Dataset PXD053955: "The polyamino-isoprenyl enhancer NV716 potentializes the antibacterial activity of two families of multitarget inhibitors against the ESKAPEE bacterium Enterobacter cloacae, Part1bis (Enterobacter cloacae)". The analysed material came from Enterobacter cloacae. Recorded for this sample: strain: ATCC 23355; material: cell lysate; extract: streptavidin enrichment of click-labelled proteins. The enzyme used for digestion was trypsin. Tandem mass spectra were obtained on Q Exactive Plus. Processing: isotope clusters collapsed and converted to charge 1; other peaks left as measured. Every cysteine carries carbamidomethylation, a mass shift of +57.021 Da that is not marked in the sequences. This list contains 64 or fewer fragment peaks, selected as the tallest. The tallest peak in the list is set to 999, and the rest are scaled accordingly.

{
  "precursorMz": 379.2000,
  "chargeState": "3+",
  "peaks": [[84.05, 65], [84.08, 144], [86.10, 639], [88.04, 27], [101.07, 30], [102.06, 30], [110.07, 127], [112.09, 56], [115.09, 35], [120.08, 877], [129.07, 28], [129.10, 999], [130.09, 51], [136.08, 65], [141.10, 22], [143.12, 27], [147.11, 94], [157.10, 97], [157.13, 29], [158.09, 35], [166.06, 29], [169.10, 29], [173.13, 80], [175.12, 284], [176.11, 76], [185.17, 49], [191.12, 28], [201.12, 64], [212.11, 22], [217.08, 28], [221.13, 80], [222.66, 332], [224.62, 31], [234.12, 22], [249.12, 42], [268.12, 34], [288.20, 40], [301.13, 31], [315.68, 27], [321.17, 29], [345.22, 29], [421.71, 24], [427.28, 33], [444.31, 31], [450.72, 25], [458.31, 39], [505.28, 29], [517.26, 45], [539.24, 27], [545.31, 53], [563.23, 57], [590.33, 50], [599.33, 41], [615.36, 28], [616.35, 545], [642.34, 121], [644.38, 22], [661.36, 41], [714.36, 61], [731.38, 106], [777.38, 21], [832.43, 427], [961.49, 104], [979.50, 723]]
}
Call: GVFTDGDLRR, 0.99
Calculated monoisotopic mass: 1134.5782 Da
Precursor error: +0.0 ppm
Intensity explained: 73%
Bonds covered: 6 of 9
Measured neutral mass: 1134.578 Da
Residues whose order the peaks leave open: G1-V2, G6-D7, L8-R9
Peak assignments: [(86.10, "imm(L/I)"), (88.04, "imm(D)"), (112.09, "imm(R-NH3)"), (120.08, "imm(F)"), (129.10, "a2+"), (157.10, "b2+"), (158.09, "y1-NH3+"), (175.12, "y1+"), (217.08, "internal TD"), (221.13, "internal FT-CO"), (222.66, "y3++"), (249.12, "internal FT"), (427.28, "y3-NH3+"), (444.31, "y3+"), (599.33, "y5-NH3+"), (616.35, "y5+"), (714.36, "y6-NH3+"), (731.38, "y6+"), (832.43, "y7+"), (979.50, "y8+")]